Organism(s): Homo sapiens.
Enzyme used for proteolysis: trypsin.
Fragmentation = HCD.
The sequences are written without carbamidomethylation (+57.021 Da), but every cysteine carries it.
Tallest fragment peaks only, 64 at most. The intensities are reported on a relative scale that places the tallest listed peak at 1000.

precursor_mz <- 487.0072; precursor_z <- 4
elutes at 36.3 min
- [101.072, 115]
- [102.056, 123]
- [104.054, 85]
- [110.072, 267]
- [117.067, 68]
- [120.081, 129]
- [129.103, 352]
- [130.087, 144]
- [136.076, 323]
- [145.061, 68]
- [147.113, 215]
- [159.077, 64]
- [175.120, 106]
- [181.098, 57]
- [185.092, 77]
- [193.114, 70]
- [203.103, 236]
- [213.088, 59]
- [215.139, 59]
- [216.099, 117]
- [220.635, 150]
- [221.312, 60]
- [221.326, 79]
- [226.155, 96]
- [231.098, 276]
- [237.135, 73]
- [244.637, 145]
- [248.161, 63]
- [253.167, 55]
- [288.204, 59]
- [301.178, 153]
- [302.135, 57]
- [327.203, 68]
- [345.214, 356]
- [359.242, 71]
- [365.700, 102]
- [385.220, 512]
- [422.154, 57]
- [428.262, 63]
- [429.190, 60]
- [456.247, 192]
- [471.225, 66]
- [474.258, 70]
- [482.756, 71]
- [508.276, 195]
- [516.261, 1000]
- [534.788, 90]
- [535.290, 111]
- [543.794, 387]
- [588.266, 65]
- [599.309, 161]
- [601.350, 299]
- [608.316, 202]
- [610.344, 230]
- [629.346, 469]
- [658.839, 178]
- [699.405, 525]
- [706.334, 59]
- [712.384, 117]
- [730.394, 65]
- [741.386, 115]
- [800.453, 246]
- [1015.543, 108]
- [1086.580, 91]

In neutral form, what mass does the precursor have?
From (m/z − 1.00728) × 4 we get 1944.000 Da.

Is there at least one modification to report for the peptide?
None.

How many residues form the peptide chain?
17 residues in total.

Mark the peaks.
Imm-Q	101.072
Imm-E	102.056
Imm-M	104.054
y1-H2O	129.103
y1-NH3	130.087
y1	147.113
internal AS	159.077
b3++	193.114
internal TE-CO	203.103
internal TE-H2O	213.088
internal IT	215.139
internal SQ	216.099
internal PK	226.155
internal TE	231.098
y2	248.161
b2-NH3	253.167
internal TEA	302.135
y3-H2O	327.203
y3	345.214
b6++	365.700
b3	385.220
y4-H2O	456.247
y4	474.258
p-NH3++++	482.756
y9++	508.276
b4	516.261
y10-H2O++	534.788
y10-H2O++ 13C	535.290
y10++	543.794
y11-H2O++	599.309
a5	601.350
y11++	608.316
b5	629.346
y12++	658.839
y6	699.405
b6-H2O	712.384
b6	730.394
y7	800.453
y9	1015.543
y10	1086.580

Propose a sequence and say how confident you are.
IRDMITEASQTPKEPTK
Conf.: almost certain
Runners-up: none in contention